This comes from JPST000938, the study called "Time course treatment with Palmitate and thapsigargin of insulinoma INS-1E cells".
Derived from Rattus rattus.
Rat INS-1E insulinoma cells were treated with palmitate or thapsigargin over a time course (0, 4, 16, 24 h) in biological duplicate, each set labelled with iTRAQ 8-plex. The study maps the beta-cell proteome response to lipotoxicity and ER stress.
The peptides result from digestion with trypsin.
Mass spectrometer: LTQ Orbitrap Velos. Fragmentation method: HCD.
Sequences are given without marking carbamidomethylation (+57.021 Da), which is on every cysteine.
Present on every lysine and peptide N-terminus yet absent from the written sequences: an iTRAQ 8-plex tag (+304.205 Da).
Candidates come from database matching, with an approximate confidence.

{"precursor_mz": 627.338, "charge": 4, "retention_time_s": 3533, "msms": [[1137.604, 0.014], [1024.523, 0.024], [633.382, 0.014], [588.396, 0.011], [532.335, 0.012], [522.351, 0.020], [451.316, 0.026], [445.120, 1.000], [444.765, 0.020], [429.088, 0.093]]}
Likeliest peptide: NITFDELVEAYQEQAK (0.90)
PTMs: only the fixed ones | Monoisotopic mass: 2505.3212 Da | Intensity explained: 9% | Bonds covered: 6 of 15 | Order taken from the database: N1-I2, F4-E6, V8-Q14
Matched peaks: {"451.316": "y1+", "522.351": "y2+", "532.335": "b2+", "633.382": "b3+", "1024.523": "b6+", "1137.604": "b7+"}